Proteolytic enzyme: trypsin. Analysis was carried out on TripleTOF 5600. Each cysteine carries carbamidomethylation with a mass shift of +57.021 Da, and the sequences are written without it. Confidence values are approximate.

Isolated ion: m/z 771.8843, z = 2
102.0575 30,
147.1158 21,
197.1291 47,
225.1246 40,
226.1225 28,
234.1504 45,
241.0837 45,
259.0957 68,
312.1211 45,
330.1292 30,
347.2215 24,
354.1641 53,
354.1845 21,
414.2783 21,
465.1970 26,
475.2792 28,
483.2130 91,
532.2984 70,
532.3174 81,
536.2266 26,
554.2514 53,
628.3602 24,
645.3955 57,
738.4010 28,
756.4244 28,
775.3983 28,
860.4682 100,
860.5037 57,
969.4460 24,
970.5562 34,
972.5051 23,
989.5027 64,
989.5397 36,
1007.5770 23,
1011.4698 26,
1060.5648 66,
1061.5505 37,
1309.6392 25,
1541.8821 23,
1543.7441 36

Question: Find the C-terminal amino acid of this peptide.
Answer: Lysine, K.

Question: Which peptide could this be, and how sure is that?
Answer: {"[Gln->pyro-Glu]-QLEEAESQIGQLSK": 0.99}

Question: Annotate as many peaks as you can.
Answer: 147.1158 -> y1, 197.1291 -> a2, 225.1246 -> b2, 234.1504 -> y2, 241.0837 -> EE-H2O internal, 259.0957 -> EE internal, 312.1211 -> EEA-H2O internal, 330.1292 -> EEA internal, 354.1641 -> b3, 465.1970 -> b4-H2O, 475.2792 -> y4, 483.2130 -> b4, 532.3174 -> y5, 536.2266 -> b5-H2O, 554.2514 -> b5, 628.3602 -> y6-NH3, 645.3955 -> y6, 756.4244 -> y7-NH3, 860.4682 -> y8, 972.5051 -> y9-NH3, 989.5397 -> y9, 1011.4698 -> b9, 1060.5648 -> y10, 1309.6392 -> b12

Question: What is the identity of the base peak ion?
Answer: That's y8 at m/z 860.4682, in other words the last 8 residues (SQIGQLSK), charge 1+.

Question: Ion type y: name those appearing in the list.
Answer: y1, y2, y4, y5, y6, y8, y9 and y10.

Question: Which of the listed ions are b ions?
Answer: b2, b3, b4, b5, b9 and b12.